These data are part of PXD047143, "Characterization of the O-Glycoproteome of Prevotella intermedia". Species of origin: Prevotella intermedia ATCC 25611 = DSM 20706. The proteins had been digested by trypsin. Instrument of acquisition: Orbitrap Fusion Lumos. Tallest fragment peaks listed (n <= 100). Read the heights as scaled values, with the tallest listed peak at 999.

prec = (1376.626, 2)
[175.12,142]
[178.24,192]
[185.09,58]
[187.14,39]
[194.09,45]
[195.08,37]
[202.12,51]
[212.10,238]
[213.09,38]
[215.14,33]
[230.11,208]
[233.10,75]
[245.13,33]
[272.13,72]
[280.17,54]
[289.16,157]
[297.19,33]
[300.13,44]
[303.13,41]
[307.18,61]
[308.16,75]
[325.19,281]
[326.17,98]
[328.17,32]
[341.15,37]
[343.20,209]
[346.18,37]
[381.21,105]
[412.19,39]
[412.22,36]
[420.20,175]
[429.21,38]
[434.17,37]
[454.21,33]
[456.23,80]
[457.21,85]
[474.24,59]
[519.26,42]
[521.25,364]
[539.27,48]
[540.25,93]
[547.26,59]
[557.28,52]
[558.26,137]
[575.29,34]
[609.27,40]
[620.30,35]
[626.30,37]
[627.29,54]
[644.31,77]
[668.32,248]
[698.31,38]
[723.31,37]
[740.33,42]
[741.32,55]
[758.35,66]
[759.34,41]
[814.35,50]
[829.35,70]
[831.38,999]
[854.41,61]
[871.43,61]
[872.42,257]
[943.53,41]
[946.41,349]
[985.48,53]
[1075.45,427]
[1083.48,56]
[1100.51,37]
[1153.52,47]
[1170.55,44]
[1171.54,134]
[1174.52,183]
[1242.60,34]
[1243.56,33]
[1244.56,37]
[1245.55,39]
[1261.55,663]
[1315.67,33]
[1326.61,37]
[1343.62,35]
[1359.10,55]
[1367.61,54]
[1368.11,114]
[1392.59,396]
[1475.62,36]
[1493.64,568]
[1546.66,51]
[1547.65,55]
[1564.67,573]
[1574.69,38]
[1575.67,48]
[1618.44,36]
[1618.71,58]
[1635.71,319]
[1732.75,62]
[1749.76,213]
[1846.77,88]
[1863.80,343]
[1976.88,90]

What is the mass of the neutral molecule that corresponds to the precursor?
The expression (m/z − 1.00728) × 2 evaluates to 2751.237 Da.

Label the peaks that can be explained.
{"175.12": "y1", "187.14": "int(TI-CO)", "202.12": "a2", "212.10": "b2-H2O", "213.09": "b2-NH3", "215.14": "int(TI)", "230.11": "b2", "233.10": "int(MT)", "245.13": "int(IM)", "272.13": "y2-NH3", "289.16": "y2", "300.13": "int(NNA)", "303.13": "int(TSN)", "325.19": "b3-H2O", "326.17": "b3-NH3", "328.17": "int(TIM-H2O)", "343.20": "b3", "346.18": "int(TIM)", "412.19": "int(YFT)", "420.20": "y3", "429.21": "int(SNLN)", "434.17": "int(MTSN)", "456.23": "b4-H2O", "457.21": "b4-NH3", "474.24": "b4", "521.25": "y4", "557.28": "b5-H2O", "558.26": "b5-NH3", "575.29": "b5", "644.31": "b6-H2O", "668.32": "y5", "758.35": "b7-H2O", "759.34": "b7-NH3", "814.35": "y6-NH3", "831.38": "y6", "871.43": "b8-H2O", "872.42": "b8-NH3", "946.41": "y7", "985.48": "b9-H2O", "1075.45": "y8", "1170.55": "b11-H2O", "1171.54": "b11-NH3", "1174.52": "y9", "1261.55": "y10", "1343.62": "b13-NH3", "1367.61": "precursor-H2O++", "1368.11": "precursor-NH3++", "1392.59": "y11", "1475.62": "y12-H2O", "1493.64": "y12", "1546.66": "y13-H2O", "1547.65": "y13-NH3", "1564.67": "y13", "1635.71": "y14", "1732.75": "y15-NH3", "1749.76": "y15", "1846.77": "y16-NH3", "1863.80": "y16", "1976.88": "y17"}

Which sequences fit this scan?
QTIMTSNLNNAATMSVEDYFTMNR - confident, 99%

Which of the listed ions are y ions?
y1, y2, y3, y4, y5, y6, y7, y8, y9, y10, y11, y12, y13, y14, y15, y16 and y17.

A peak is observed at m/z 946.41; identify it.
At m/z 946.41 the ion is y7, which denotes the last 7 residues (DYFTMNR), charge 1+.

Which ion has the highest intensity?
m/z 831.38 is identified as y6, representing the last 6 residues (YFTMNR), charge 1+.

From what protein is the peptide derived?
Gliding motility protein GldN (CTM58_06750, A0A2M8TV36), residues 217 to 240 (shared; other genes: 10).